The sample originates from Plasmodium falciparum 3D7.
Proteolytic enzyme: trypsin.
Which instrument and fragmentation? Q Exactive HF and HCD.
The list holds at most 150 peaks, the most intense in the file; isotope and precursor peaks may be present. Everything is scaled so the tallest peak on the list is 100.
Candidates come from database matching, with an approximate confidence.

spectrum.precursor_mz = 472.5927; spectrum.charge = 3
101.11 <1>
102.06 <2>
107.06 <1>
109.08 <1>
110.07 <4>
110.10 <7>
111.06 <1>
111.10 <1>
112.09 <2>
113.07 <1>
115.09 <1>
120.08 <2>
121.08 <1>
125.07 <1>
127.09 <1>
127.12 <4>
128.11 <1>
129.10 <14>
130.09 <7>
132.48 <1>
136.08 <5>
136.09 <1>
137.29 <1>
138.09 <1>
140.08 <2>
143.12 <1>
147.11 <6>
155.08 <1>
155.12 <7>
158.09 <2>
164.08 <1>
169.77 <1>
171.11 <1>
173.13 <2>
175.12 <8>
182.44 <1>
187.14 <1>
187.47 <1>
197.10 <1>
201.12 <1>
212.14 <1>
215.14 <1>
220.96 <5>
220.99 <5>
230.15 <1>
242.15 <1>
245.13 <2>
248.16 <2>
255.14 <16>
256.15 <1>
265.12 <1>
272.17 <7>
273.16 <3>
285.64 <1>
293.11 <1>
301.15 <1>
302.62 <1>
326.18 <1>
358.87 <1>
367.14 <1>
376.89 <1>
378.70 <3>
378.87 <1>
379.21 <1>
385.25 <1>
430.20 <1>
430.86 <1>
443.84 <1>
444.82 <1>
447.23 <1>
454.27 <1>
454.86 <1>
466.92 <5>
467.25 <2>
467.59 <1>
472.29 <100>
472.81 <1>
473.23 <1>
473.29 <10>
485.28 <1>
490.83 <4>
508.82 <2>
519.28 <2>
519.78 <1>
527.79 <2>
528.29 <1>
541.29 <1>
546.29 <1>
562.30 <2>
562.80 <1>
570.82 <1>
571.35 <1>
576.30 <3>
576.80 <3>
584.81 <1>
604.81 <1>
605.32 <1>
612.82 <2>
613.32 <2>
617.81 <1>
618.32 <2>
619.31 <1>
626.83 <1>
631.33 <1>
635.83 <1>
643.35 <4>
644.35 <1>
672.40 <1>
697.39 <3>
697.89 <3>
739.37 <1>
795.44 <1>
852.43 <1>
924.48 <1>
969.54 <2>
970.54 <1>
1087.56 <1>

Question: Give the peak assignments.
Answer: 147.11 = y1, 248.16 = y2, 546.29 = y5, 643.35 = y6, 969.54 = y9, 485.28 = y9^2, 631.33 = y11^2, 155.12 = b1, 447.23 = b3, 527.79 = b9^2, 584.81 = b10^2, 129.10 = y1-H2O, 130.09 = y1-NH3, 230.15 = y2-H2O, 541.29 = y10-NH3^2, 301.15 = b2-NH3, 430.20 = b3-NH3, 378.70 = b6-NH3^2, 519.28 = b9-NH3^2, 576.30 = b10-NH3^2, 626.83 = b11-NH3^2, 127.12 = a1, 466.92 = parent-NH3^3, 101.11 = immonium K, 102.06 = immonium E, 112.09 = immonium R-NH3, 136.08 = immonium Y, 379.21 = b6-NH3^2 13C, 467.25 = parent-NH3^3 13C, 467.59 = parent-NH3^3 13C2, 519.78 = b9-NH3^2 13C, 528.29 = b9^2 13C, 576.80 = b10-NH3^2 13C, 644.35 = y6 13C, 970.54 = y9 13C

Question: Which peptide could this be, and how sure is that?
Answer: (+26.02)-KYELGRPPSNTK (fairly confident)

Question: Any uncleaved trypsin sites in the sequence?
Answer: No cut occurred after K1, so the count is 1.